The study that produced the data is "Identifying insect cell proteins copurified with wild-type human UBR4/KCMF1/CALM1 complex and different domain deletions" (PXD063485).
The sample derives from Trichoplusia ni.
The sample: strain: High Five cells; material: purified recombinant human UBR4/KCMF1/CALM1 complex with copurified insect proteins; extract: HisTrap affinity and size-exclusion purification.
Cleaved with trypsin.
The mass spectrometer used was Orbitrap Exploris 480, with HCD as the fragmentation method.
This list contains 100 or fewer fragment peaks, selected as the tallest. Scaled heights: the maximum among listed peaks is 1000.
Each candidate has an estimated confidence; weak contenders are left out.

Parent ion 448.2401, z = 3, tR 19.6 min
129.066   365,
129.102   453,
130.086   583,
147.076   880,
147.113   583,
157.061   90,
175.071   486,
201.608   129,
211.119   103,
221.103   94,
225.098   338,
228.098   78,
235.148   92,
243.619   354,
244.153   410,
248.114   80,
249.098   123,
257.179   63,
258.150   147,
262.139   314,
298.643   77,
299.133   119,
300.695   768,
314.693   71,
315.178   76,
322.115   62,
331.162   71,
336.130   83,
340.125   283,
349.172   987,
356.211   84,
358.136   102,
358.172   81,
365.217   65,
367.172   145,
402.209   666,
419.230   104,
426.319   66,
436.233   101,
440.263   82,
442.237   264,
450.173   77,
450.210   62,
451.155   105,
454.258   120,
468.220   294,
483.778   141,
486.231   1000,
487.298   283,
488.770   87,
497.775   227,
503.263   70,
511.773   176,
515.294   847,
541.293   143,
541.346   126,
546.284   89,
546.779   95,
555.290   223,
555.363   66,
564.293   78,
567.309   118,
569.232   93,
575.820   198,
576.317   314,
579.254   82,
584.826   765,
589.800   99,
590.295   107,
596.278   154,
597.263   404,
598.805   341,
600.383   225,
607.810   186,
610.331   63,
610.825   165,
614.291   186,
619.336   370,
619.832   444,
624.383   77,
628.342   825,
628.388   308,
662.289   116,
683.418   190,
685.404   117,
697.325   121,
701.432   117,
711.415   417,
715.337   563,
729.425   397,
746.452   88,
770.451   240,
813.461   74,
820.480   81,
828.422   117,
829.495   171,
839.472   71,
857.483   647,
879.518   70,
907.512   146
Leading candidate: SSARILTQHSDK (high)
Mass error: -1.2 ppm; From protein: RuvB-like helicase (LOC113495045, A0A7E5VM91); Position in protein: 442-453; Protein's organism: Trichoplusia ni; Observed mass: 1341.698 Da
Fragment annotation: 486.231 y4; 349.172 y3; 147.076 a2; 515.294 b5; 628.342 y11++; 584.826 y10++; 402.209 b4; 857.483 b8; 147.113 y1; 130.086 y1-NH3; 715.337 y6; 175.071 b2; 129.102 y1-H2O; 619.832 y11-NH3++; 711.415 b7-H2O; 597.263 y5-NH3; 729.425 b7; 619.336 y11-H2O++; 243.619 y4++; 598.805 b11++; 225.098 internal-HS; 576.317 y10-NH3++; 262.139 y2; 468.220 y4-H2O; 340.125 internal-HSD; 487.298 a5; 442.237 parent-H2O+++; 497.775 b9++; 575.820 y10-H2O++; 614.291 y5; 596.278 y5-H2O; 258.150 b5++; 367.172 internal-TQH; 541.293 b10++; 201.608 b4++; 697.325 y6-H2O; 299.133 y5-NH3++; 701.432 a7; 828.422 y7; 590.295 b11-NH3++; 419.230 y11+++; 589.800 b11-H2O++; 157.061 b2-H2O; 488.770 b9-H2O++; 356.211 b7-H2O++; 358.172 y6++; 228.098 b3-H2O; 298.643 y5-H2O++; 315.178 internal-SAR; 314.693 b6++; 331.162 y3-H2O; 839.472 b8-H2O; 365.217 b7++; 322.115 internal-HSD-H2O